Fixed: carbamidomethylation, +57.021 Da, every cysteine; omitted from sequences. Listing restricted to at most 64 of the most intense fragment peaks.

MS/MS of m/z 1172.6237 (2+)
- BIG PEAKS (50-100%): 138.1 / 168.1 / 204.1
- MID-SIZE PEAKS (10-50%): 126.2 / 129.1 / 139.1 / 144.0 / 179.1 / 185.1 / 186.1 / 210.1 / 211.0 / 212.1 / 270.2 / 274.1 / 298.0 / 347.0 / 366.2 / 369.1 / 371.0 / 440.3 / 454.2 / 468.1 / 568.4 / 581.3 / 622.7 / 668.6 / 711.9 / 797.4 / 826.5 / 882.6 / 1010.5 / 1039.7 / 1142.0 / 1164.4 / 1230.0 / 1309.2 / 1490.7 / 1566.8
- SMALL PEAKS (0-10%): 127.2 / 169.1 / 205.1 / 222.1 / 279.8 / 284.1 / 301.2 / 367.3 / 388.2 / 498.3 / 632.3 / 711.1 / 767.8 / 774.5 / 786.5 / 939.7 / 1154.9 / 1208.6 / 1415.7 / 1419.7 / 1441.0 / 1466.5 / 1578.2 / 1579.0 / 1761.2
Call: IPDGVVSVSPKEPFTISVWMR
Confidence: highly likely
Modifications: none
Elemental formula: C108H170N26O30S
Calculated mass: 2343.2297 Da
Mass error: +1.3 ppm
Intensity explained: 16%
Bonds covered: 6 of 20
Neutral mass: 2343.233 Da
Assigned peaks: y8 at 1039.7; y12 at 1490.7; y15 2+ at 882.6; y18 2+ at 1010.5; b6 at 581.3; b7 at 668.6; b12 at 1208.6; y6-NH3 at 774.5; a3 at 298.0; a5 at 454.2; a9 at 826.5; parent-NH3 2+ at 1164.4

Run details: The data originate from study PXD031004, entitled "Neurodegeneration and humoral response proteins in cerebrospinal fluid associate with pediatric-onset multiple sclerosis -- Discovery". Sample from Homo sapiens. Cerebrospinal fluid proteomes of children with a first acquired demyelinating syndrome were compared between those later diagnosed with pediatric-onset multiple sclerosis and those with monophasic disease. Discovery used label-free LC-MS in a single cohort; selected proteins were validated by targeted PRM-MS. Conditions of this sample: material: cerebrospinal fluid; time: first demyelinating attack. Digestion of the proteins employed trypsin. The instrument in this experiment was Orbitrap Fusion. Fragment m/z values are accurate only to about 0.5.